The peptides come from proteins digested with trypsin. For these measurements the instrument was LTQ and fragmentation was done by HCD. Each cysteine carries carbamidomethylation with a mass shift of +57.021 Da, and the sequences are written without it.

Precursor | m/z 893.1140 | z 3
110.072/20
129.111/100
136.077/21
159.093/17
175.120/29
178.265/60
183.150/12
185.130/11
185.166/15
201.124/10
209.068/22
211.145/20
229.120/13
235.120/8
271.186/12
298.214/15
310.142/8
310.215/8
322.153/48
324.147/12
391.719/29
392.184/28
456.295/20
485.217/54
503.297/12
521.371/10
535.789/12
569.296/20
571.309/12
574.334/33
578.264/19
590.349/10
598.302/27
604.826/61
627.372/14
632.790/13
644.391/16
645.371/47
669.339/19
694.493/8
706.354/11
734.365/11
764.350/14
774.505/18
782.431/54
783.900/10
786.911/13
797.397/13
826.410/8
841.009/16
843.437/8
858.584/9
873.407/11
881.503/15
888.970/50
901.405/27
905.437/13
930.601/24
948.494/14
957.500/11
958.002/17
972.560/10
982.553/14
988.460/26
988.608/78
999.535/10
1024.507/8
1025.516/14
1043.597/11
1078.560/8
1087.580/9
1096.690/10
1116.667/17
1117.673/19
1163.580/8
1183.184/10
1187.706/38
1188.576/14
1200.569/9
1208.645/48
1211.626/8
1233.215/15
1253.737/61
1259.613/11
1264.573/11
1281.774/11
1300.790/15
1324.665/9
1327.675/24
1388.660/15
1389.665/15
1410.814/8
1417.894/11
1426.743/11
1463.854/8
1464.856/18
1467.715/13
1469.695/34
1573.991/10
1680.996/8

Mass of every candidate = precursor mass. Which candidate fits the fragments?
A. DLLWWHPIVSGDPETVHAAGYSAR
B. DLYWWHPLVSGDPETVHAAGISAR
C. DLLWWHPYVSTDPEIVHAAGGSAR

B (DLYWWHPLVSGDPETVHAAGISAR).

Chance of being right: 0.99
Annotated peaks:
110.072 H immonium
136.077 Y immonium
159.093 W immonium
175.120 y1
201.124 a2
229.120 b2
310.215 PLV internal
391.719 y8^2
392.184 b3
503.297 y5
569.296 PLVSGD internal
574.334 y6
578.264 b4
604.826 y12^2
645.371 y7
734.365 y15^2
764.350 b5
782.431 y8
783.900 y16^2
873.407 a6
881.503 y9
888.970 y18^2
901.405 b6
948.494 y19-H2O^2
957.500 y19^2
958.002 y19^2 M+1
982.553 y10
1208.645 y12
1467.715 y15
1469.695 b12